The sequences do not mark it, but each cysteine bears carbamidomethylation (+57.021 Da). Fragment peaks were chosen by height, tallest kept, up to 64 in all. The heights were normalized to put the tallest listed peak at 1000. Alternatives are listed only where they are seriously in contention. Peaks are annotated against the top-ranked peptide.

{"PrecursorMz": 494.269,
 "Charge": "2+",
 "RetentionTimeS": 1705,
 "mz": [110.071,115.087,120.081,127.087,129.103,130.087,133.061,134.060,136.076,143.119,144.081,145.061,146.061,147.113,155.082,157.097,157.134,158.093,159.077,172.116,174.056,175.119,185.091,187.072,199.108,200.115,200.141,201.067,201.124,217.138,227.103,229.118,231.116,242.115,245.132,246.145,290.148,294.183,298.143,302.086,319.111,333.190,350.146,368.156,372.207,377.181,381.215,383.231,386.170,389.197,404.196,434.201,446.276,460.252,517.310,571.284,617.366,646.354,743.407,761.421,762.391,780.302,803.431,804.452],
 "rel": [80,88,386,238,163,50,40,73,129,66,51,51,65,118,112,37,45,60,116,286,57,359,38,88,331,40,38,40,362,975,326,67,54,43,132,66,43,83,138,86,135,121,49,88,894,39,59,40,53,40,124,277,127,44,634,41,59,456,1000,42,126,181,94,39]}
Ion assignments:
175.119 y1 +R
333.190 y3 +SA
446.276 y4 +I
517.310 y5 +A
646.354 y6 +E
743.407 y7 +P
372.207 y7^2
245.132 b2 +ML
158.093 y1-NH3
217.138 a2
159.077 internal SA
199.108 internal PE-CO
201.124 internal IS
227.103 internal PE
298.143 internal PEA
Putative IDs:
1. MLPEAISAR	very high, 99%
Cleavages seen: 6 of 8; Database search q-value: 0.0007; Neutral mass: 986.523 Da; Order taken from the database: M1-L2, S7-A8

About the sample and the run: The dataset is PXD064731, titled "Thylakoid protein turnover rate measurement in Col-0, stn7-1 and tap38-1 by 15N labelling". Sample from Arabidopsis thaliana. Experimental condition: strain: Col-0; genotype: wild type; treatment: 15N metabolic labelling. The digestion used trypsin. Precursors were fragmented using HCD; instrument: Orbitrap Exploris 240.